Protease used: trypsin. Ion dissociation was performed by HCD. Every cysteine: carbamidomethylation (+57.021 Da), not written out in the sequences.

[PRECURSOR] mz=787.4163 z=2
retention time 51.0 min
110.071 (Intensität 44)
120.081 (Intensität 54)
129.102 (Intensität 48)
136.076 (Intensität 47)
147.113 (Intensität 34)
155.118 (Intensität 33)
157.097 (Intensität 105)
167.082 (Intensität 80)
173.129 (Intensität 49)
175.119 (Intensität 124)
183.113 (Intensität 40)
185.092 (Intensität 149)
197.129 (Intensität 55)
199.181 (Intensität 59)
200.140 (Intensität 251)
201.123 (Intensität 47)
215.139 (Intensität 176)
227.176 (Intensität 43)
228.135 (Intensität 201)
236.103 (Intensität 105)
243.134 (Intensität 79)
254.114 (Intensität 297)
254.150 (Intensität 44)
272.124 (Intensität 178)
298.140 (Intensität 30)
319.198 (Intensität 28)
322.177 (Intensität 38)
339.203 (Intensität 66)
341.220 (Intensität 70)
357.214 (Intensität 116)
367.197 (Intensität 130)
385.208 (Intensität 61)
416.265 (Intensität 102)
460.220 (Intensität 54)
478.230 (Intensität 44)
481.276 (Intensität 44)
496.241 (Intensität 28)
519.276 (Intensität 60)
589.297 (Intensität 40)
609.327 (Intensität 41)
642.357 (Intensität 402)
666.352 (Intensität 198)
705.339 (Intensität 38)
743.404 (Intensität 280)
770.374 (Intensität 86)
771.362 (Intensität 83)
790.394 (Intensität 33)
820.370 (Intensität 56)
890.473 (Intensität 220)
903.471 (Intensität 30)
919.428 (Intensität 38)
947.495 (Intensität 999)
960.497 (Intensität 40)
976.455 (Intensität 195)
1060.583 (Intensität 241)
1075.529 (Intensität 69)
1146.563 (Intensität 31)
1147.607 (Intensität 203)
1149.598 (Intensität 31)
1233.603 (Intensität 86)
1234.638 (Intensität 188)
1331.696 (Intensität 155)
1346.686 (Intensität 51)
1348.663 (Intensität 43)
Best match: ELPSSIGFTPEAAVR
Confidence: near certain
Lower-ranked matches: -
PTMs: none
Chemical formula: C70H112N18O23
Monoisotopic mass: 1572.8148 Da
Mass error: +2.1 ppm
Matched intensity: 65%
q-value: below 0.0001
Assigned peaks:
ion	m/z
y9	947.495
y6	642.357
int(PSS-H2O)	254.114
y7	743.404
y10	1060.583
y8	890.473
y11	1147.607
y13++	666.352
y12	1234.638
int(PSS)	272.124
a2	215.139
y13	1331.696
int(PS)	185.092
y1	175.119
int(PS-CO)	157.097
y4	416.265
int(PS-H2O)	167.082
b2	243.134
int(LPSS)	385.208
immonium F	120.081
int(SI-CO)	173.129
int(SI)	201.123
b6-H2O	609.327
int(SI-H2O)	183.113
int(PSSIGF)	589.297
b3-H2O	322.177
int(PEA)	298.140
b5-H2O	496.241